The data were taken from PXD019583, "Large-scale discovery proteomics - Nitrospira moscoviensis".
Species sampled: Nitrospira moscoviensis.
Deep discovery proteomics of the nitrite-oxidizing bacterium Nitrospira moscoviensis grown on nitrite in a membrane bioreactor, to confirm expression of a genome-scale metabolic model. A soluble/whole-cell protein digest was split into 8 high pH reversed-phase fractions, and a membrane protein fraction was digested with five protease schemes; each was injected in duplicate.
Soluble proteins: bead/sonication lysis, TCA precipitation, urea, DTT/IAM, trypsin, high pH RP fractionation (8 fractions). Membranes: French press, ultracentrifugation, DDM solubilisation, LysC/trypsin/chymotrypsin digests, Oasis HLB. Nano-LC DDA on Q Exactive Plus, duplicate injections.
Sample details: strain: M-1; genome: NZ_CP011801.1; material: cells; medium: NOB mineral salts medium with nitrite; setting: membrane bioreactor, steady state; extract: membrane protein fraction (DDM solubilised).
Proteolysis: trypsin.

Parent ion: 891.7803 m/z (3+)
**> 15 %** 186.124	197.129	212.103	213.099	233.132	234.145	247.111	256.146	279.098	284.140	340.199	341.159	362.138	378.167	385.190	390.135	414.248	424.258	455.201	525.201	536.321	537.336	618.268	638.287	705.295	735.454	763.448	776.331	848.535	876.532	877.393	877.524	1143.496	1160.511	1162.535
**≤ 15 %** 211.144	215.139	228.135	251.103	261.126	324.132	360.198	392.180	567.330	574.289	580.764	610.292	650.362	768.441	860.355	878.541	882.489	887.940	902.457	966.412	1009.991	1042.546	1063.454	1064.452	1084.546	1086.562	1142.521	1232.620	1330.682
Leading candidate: YDVM[Oxidation]IPGGKPVGGLIPWTASYNQGH
Confidence in the match: almost certain, 99%
Close rivals: none found
Molecular formula: C122H181N31O35S | Precursor error: +5.0 ppm | Cleavages seen: 13 of 24 | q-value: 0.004 | Protein: Uncharacterized protein (NITMOv2_4475, A0A0K2GIZ3) | Position in protein: 194-218 | Species: Nitrospira moscoviensis | Neutral mass: 2672.319 Da | Peptide ends: one end was not made by the enzyme | Stretches of unproven order: Y1-D2, P6-I15, G24-H25
Identified fragments: PGG internal = 212.103, y2 = 213.099, GGL internal = 228.135, a2 = 251.103, b2 = 279.098, y3-NH3 = 324.132, PGGK internal = 340.199, y3 = 341.159, VM[Oxidation]I internal = 360.198, DVM[Oxidation] internal = 362.138, b3 = 378.167, PWT internal = 385.190, PVGGL internal = 424.258, y4 = 455.201, b4 = 525.201, PGGKPV internal = 536.321, b5-CH4SO = 574.289, y10++ = 580.764, a5 = 610.292, y5 = 618.268, b5 = 638.287, y6 = 705.295, y7 = 776.331, y8-NH3 = 860.355, y8 = 877.393, y20-NH3++ = 1009.991, y9 = 1063.454, y9 13C = 1064.452, y10-H2O = 1142.521, y10-NH3 = 1143.496, y10 = 1160.511